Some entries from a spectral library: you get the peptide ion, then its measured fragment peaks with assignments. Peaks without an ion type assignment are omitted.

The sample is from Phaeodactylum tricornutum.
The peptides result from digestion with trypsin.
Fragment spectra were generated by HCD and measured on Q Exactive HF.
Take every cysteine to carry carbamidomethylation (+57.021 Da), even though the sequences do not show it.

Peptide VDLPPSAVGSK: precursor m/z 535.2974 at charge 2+
  129.1022 999 "y1-H2O"
  130.0867 408 "y1-NH3"
  147.1125 683 "y1"
  187.1076 86 "a2"
  197.0920 295 "b2-H2O"
  215.1025 314 "b2"
  291.1646 101 "y3"
  371.7076 243 "y8++"
  645.3549 486 "y7"
  742.4066 521 "y8"
Match confidence: 0.98

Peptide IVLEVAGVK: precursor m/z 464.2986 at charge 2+
  129.1025 204 "y1-H2O"
  130.0862 103 "y1-NH3"
  147.1132 194 "y1"
  185.1652 999 "a2"
  213.1602 300 "b2"
  228.1344 46 "internal VAG"
  246.1813 46 "y2"
  303.2028 276 "y3"
  342.2023 127 "internal VLE"
  357.1776 103 "internal EVAG"
  374.2422 274 "y4"
  473.3078 239 "y5"
  602.3501 153 "y6"
  715.4325 505 "y7"
  814.5026 108 "y8"
Match confidence: 0.99